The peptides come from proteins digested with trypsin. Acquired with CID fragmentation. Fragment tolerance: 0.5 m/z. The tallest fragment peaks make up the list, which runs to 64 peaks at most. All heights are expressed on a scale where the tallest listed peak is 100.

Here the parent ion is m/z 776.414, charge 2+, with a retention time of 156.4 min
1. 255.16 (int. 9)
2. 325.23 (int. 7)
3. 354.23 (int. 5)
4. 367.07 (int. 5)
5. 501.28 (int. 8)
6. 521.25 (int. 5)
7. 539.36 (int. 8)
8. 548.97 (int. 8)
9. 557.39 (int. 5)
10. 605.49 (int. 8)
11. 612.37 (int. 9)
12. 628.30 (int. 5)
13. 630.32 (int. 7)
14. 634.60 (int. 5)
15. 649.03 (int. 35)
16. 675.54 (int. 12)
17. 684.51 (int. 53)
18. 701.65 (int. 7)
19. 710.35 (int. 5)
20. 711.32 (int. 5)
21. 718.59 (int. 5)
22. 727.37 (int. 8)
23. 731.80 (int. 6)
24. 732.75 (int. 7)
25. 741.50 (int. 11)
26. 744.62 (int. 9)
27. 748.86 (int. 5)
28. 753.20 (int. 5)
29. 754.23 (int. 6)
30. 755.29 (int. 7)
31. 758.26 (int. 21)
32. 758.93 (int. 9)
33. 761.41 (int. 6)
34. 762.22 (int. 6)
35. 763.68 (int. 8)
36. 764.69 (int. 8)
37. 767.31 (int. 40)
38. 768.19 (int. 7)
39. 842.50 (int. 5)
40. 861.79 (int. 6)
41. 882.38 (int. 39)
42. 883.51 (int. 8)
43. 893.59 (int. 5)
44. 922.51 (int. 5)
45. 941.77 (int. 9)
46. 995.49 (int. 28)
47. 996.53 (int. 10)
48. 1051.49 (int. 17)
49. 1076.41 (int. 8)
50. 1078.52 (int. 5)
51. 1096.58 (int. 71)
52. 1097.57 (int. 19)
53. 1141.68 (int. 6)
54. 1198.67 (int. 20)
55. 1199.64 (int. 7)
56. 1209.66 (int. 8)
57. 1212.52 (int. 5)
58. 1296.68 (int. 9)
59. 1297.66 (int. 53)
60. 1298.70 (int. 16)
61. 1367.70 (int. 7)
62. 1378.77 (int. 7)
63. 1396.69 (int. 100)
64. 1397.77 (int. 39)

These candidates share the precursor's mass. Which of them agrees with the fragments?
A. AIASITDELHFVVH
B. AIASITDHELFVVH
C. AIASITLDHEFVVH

C

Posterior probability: 99%
Fragment assignments: y2 +VH (255.16), y3 +V (354.23), y4 +F (501.28), y5 +E (630.32), y7 +DH (882.38), y8 +L (995.49), y9 +T (1096.58), y9++ (548.97), y10 +I (1209.66), y10++ (605.49), y11 +S (1296.68), y11++ (649.03), y12 +A (1367.70), y12++ (684.51), b6 (557.39), b9 +LDH (922.51), b10 +E (1051.49), b11 +F (1198.67), b12 +V (1297.66), b13 +V (1396.69), y5-H2O (612.37), y9-H2O (1078.52), y12-H2O++ (675.54), b4-H2O (325.23), b6-H2O (539.36), b13-H2O (1378.77), y7 iso1 (883.51), y8 iso1 (996.53), y9 iso1 (1097.57), b11 iso1 (1199.64), b12 iso1 (1298.70), b13 iso1 (1397.77)